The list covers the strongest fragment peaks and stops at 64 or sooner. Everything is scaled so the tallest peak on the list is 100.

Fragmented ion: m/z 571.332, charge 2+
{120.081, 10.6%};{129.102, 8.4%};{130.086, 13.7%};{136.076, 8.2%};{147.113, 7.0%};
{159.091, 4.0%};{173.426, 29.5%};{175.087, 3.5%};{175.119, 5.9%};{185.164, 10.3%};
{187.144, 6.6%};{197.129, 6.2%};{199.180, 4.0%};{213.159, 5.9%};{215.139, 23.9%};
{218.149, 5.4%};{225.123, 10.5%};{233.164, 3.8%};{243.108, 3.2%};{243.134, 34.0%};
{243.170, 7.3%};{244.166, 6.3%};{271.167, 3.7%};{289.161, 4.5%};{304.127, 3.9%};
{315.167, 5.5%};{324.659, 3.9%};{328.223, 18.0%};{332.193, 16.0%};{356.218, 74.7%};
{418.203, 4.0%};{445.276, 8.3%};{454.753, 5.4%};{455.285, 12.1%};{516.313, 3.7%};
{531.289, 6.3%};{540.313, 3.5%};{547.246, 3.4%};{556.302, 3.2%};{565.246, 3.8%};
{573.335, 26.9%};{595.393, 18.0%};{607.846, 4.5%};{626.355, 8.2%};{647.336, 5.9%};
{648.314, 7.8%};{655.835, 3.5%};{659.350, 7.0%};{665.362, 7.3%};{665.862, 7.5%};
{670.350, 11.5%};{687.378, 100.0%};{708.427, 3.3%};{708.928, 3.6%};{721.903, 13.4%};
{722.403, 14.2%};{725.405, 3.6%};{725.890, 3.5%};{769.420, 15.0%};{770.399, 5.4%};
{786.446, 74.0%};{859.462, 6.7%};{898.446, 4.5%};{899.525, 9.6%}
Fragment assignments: y1 +K 147.113 | y2 +A 218.149 | y3 +N 332.193 | y4 +L 445.276 | y5 +A 516.313 | y6 +G 573.335 | y7 +N 687.378 | y8 +V 786.446 | y9 +L 899.525 | b2 +[+27.9949]-TI 243.134 | b3 +L 356.218 | b4 +V 455.285 | b6 +NG 626.355 | y1-H2O 129.102 | y1-NH3 130.086 | y3-NH3 315.167 | y6-NH3 556.302 | y7-NH3 670.350 | y8-NH3 769.420 | b2-H2O 225.123 | a2 215.139 | a3 328.223 | internal-LV-CO 185.164 | internal-LV 213.159 | internal-NGA 243.108
Ranked matches:
1. [+27.9949]-TILVNGALNAK | 0.90
Elemental formula: C50H88N14O16 | Bonds covered: 9 of 10 | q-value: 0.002 | Neutral mass: 1140.649 Da | Order taken from the database: T1-I2

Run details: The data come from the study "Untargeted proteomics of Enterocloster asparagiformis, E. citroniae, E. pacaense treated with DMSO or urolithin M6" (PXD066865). Recorded for this sample: material: cell lysate; treatment: vehicle (DMSO); time: 4 h. The proteins underwent trypsin digestion. These spectra were measured on Orbitrap Fusion.